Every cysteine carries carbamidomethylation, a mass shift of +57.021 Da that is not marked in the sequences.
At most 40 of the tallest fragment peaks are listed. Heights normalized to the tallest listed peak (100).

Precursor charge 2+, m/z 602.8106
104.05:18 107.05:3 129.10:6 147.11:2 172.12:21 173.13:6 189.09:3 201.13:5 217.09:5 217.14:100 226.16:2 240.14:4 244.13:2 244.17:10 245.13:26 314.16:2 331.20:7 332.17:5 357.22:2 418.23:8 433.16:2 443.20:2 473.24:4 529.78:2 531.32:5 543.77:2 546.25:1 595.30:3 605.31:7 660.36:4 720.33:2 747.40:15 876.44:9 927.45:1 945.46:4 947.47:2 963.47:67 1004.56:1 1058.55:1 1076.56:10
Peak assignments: 240.14 (b2-H2O), 605.31 (y5), 720.33 (y6), 947.47 (y8)
Best match: EKNIDPFGER
Conf.: probable, 90%
Monoisotopic mass: 1203.5884 Da | Share of listed intensity explained: 4% | Cleavages seen: 3 of 9 | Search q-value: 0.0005 | Neutral mass: 1203.607 Da | Stretches of unproven order: E1-K2, N3-I4, P6-R10

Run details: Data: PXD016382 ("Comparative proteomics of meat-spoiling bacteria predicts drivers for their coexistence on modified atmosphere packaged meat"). Experimental condition: material: bacterial cells; medium: meat simulation medium; time: exponential growth phase. Proteolytic enzyme: trypsin. MS/MS on Q Exactive HF-X, fragmentation by HCD.